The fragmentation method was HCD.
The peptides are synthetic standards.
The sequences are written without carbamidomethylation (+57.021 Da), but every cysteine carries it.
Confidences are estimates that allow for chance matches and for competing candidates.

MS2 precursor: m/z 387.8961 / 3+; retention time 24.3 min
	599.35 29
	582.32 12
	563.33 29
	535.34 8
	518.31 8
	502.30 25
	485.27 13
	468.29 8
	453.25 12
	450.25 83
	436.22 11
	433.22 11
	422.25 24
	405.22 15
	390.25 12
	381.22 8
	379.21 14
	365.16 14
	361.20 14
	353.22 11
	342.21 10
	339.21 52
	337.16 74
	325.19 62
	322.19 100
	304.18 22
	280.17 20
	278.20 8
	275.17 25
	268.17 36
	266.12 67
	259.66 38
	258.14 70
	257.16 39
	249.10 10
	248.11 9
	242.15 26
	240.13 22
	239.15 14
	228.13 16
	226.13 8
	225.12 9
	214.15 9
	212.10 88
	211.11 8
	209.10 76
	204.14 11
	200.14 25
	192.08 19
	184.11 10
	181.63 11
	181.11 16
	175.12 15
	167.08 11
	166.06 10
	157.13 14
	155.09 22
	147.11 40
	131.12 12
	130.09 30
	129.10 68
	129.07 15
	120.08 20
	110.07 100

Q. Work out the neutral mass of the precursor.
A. 1160.666 Da, which is the difference m/z − 1.00728 multiplied by 3.

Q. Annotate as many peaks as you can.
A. 110.07 [H immonium]; 129.10 [y1-H2O]; 130.09 [y1-NH3]; 147.11 [y1]; 157.13 [a2]; 257.16 [y2-H2O]; 258.14 [y2-NH3]; 275.17 [y2]; 304.18 [b3-H2O]; 322.19 [b3]; 325.19 [internal-LPN]; 337.16 [internal-AHQ]; 379.21 [internal-HQL]; 422.25 [a4]; 433.22 [b4-NH3]; 450.25 [b4]; 453.25 [internal-QLPN]; 485.27 [y4-NH3]; 502.30 [y4]; 535.34 [a5]; 563.33 [b5]; 582.32 [y5-NH3]; 599.35 [y5]

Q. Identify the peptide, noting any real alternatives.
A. LAHQLPNLQK
Probability: 99%
Also possible: -

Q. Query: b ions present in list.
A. b3, b4 and b5.

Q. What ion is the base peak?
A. Peak m/z 322.19 -> b3: the first 3 residues (LAH), charge 1+.